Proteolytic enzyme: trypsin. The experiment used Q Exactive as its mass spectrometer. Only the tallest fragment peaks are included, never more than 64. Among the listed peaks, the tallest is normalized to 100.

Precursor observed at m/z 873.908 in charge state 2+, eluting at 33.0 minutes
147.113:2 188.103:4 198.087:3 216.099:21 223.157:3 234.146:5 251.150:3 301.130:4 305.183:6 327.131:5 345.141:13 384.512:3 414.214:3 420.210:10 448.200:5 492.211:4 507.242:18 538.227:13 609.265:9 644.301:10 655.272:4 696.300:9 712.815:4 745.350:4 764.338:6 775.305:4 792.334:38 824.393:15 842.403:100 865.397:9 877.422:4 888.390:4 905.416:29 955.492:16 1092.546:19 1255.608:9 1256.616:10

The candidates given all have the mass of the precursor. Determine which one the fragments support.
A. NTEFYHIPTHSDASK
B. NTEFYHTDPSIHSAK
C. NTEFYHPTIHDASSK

NTEFYHIPTHSDASK, candidate A. Matches among the b and y ions: 17 for A, 10 for B and 12 for C.

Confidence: 99%
Peak assignments: 842.403 -> y8 | 792.334 -> b6 | 905.416 -> b7 | 216.099 -> b2 | 1092.546 -> y10 | 507.242 -> y5 | 955.492 -> y9 | 824.393 -> y8-H2O | 345.141 -> b3 | 538.227 -> internal PTHSD | 644.301 -> y6 | 1256.616 -> y11 M+1 | 420.210 -> y4 | 1255.608 -> y11 | 609.265 -> internal PTHSDA | 865.397 -> p-NH3²⁺ | 305.183 -> y3 | 764.338 -> a6 | 327.131 -> b3-H2O | 234.146 -> y2 | 448.200 -> internal FYH | 655.272 -> b5 | 888.390 -> b7-NH3 | 712.815 -> b12-H2O²⁺ | 492.211 -> b4 | 745.350 -> y7 | 775.305 -> b6-NH3 | 877.422 -> a7 | 301.130 -> internal YH | 188.103 -> a2 | 251.150 -> internal HI | 414.214 -> internal YHI | 223.157 -> internal HI-CO | 198.087 -> b2-H2O | 147.113 -> y1